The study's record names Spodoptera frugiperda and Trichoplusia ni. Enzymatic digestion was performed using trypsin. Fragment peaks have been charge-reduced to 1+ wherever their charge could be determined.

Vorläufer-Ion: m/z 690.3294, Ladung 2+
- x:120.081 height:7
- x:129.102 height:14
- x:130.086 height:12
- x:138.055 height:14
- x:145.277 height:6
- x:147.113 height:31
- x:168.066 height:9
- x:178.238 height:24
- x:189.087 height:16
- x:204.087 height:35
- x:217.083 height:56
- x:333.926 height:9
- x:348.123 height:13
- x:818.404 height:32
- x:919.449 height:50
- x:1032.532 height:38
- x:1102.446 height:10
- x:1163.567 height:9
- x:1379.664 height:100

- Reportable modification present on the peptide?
  No reportable modification.

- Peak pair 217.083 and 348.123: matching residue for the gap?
  Peak-to-peak difference 131.040; matches methionine (M), residue mass 131.040.

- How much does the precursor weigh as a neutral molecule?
  Subtract 1.00728 from the m/z and multiply the result by 2: 1378.644 Da.

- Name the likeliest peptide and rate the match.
  1) SEMLTHEEYLK [confident, 99%]

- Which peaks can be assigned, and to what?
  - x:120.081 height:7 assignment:unknown
- x:129.102 height:14 assignment:y_1-H2O
- x:130.086 height:12 assignment:y_1-NH3
- x:138.055 height:14 assignment:unknown
- x:145.277 height:6 assignment:unknown
- x:147.113 height:31 assignment:y_1
- x:168.066 height:9 assignment:unknown
- x:178.238 height:24 assignment:unknown
- x:189.087 height:16 assignment:a_2
- x:204.087 height:35 assignment:unknown
- x:217.083 height:56 assignment:b_2
- x:333.926 height:9 assignment:unknown
- x:348.123 height:13 assignment:b_3
- x:818.404 height:32 assignment:y_6
- x:919.449 height:50 assignment:y_7
- x:1032.532 height:38 assignment:y_8
- x:1102.446 height:10 assignment:b_9-H2O
- x:1163.567 height:9 assignment:y_9
- x:1379.664 height:100 assignment:unknown

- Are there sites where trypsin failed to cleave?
  No missed cleavages.